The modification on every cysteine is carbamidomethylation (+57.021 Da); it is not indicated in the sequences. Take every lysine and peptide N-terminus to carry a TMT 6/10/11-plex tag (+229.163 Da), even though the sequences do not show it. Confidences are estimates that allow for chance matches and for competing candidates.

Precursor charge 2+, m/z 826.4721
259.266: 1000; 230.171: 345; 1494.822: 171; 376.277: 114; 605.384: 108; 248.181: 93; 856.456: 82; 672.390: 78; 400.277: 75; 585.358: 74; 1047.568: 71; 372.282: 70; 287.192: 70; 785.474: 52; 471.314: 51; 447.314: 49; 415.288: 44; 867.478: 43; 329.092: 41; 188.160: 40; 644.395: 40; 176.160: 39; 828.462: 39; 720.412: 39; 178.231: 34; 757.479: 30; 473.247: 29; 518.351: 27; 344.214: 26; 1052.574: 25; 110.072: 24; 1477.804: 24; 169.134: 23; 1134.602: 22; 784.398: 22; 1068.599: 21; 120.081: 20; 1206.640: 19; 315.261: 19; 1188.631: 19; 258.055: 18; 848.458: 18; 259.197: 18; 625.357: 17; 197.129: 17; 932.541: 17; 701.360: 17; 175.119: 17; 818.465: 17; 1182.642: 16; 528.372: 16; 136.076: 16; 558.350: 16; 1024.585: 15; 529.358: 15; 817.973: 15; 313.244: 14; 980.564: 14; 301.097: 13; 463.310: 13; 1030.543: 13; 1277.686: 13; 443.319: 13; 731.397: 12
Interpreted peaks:
376.277  y1 +K
447.314  y2 +A
518.351  y3 +A
605.384  y4 +S
720.412  y5 +D
867.478  y6 +F
980.564  y7 +L
287.192  b1 +G
400.277  b2 +L
471.314  b3 +A
585.358  b4 +N
672.390  b5 +S
785.474  b6 +L
932.541  b7 +F
1047.568  b8 +D
1134.602  b9 +S
1030.543  b8-NH3
259.197  a1
372.282  a2
443.319  a3
644.395  a5
757.479  a6
120.081  Imm-F
230.171  tag ion
Peptide candidates:
#1 GLANSLFDSAAK | confident, 99%
Modified residues: only the fixed ones
Molecular formula: C68[13C]8H124N16[15N]2O22
Calculated mass: 1650.9347 Da
Protein: Uncharacterized transporter YybO (yybO, P37489)
Protein positions: 145-156
Observed mass: 1650.930 Da
Residues the ladder does not order: none

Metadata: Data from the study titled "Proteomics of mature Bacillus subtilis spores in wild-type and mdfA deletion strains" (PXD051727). Sample organism: Bacillus subtilis PY79. The proteins underwent trypsin digestion. Acquisition instrument: Orbitrap Fusion.